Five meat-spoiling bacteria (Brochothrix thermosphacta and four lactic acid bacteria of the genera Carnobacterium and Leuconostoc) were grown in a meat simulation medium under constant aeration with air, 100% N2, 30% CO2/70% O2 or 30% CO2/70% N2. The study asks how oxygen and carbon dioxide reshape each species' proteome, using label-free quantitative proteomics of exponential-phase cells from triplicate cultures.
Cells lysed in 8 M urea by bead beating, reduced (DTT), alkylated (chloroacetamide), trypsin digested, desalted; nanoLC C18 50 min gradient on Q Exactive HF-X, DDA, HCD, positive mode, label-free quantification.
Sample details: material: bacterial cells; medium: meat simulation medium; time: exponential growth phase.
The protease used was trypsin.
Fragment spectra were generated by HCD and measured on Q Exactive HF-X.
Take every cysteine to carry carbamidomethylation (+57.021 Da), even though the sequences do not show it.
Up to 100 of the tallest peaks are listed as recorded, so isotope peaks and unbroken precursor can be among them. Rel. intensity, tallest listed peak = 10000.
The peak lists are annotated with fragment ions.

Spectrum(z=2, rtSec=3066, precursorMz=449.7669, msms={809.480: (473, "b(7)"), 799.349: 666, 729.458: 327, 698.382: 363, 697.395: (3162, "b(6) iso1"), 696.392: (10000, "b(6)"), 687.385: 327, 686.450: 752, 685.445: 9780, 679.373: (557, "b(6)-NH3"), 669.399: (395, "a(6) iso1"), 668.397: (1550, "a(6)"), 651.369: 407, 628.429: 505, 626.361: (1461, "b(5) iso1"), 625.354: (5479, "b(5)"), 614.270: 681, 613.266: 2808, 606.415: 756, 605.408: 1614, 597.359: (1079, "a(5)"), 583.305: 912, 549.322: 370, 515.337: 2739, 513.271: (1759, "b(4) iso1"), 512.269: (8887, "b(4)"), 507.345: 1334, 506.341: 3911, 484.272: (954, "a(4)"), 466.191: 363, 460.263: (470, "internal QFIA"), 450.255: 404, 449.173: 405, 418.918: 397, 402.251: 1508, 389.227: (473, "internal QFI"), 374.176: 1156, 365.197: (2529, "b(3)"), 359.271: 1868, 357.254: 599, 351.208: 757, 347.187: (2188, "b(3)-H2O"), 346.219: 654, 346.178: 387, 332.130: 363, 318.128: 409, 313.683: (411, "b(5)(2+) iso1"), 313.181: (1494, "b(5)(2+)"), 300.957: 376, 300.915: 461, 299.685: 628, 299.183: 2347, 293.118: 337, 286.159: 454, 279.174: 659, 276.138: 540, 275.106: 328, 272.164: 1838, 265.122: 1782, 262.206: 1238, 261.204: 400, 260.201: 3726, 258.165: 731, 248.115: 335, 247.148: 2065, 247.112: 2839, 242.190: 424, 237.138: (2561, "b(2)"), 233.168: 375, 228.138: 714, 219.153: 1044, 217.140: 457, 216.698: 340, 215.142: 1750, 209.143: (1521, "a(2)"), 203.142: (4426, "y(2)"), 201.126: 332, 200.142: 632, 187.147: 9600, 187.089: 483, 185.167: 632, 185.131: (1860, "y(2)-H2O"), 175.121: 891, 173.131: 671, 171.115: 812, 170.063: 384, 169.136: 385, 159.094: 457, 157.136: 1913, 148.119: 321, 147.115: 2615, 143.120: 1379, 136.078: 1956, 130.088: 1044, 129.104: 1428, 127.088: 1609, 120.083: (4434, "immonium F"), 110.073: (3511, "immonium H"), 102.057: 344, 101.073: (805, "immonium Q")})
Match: HVQFIALA
Confidence: high, 95%
Monoisotopic mass: 897.5072 Da; Precursor mass error: +13.4 ppm; Share of listed intensity explained: 41%; Bonds covered: 6 of 7; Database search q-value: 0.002; Order not fixed by the main ion series: H1-V2